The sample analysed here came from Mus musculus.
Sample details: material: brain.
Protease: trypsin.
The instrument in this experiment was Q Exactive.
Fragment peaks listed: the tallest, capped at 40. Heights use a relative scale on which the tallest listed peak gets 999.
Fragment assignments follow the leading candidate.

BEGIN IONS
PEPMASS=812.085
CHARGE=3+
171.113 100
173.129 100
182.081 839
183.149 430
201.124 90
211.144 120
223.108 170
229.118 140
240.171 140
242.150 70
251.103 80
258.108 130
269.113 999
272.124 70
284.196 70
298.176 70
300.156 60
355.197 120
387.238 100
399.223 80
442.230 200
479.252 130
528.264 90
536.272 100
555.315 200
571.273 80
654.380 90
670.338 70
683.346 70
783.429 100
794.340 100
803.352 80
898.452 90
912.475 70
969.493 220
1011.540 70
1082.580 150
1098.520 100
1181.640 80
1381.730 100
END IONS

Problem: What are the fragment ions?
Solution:
* 182.081 = y1
* 269.113 = y2
* 479.252 = y4
* 536.272 = y5
* 683.346 = y6
* 171.113 = b2
* 284.196 = b3
* 399.223 = b4
* 555.315 = b6
* 654.380 = b7
* 783.429 = b8
* 969.493 = b10
* 1082.580 = b11
* 1181.640 = b12
* 1381.730 = b14
* 251.103 = y2-H2O
* 173.129 = IS-CO internal
* 183.149 = PI-CO internal
* 201.124 = IS internal
* 211.144 = PI internal
* 229.118 = ID internal
* 242.150 = LQ internal
* 258.108 = QE internal
* 272.124 = DGV internal
* 298.176 = PIS internal
* 300.156 = VEA internal
* 355.197 = GPIS internal
* 442.230 = EALQ internal

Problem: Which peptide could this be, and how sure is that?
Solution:
1. GLIDGVVEADLVEALQEFGPISY (0.99)

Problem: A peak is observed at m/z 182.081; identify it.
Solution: The peak at m/z 182.081 is assigned to y1, which represents the last residue (Y), charge 1+.

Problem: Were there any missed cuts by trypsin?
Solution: Count: 0.

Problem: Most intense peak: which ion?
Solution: What appears at m/z 269.113 is y2, namely the last 2 residues (SY), charge 1+.

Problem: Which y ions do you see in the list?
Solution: y1, y2, y4, y5 and y6.